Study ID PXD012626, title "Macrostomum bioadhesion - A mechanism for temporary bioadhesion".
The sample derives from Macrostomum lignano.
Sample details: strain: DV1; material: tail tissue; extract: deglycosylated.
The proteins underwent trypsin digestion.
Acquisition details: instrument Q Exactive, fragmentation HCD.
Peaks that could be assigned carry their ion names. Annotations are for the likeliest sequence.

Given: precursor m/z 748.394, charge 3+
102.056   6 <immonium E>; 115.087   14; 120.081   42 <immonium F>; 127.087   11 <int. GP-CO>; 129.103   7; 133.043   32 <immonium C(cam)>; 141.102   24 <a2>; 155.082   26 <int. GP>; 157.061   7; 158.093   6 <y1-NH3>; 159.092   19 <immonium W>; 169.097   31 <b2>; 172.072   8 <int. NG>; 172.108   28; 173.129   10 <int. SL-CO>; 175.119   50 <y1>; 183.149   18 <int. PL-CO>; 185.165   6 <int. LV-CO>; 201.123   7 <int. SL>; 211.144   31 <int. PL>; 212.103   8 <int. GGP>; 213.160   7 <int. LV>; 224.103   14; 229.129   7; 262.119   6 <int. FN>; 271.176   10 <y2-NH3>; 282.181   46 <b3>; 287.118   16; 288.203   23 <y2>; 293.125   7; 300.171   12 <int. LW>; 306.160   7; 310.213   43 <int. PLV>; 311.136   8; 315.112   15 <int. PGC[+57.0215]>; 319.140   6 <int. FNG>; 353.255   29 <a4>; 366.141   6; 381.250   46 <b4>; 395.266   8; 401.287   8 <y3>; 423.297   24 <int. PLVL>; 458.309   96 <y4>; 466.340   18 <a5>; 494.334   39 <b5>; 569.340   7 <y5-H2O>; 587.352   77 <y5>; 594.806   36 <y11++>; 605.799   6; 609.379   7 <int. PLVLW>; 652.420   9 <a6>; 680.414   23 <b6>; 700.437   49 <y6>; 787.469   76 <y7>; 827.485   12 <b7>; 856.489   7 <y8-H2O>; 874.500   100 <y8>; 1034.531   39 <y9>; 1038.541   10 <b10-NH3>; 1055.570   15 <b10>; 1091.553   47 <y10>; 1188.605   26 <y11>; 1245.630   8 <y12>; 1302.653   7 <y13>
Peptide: APLVLWFNGGPGC[+57.0215]SSLEGLLR (very high, 99%)
PTMs: carbamidomethylation on C13; Chemical formula: C102H159N27O28S; Share of listed intensity explained: 91%; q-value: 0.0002; Observed mass: 2242.160 Da; Residues the ladder does not order: A1-P2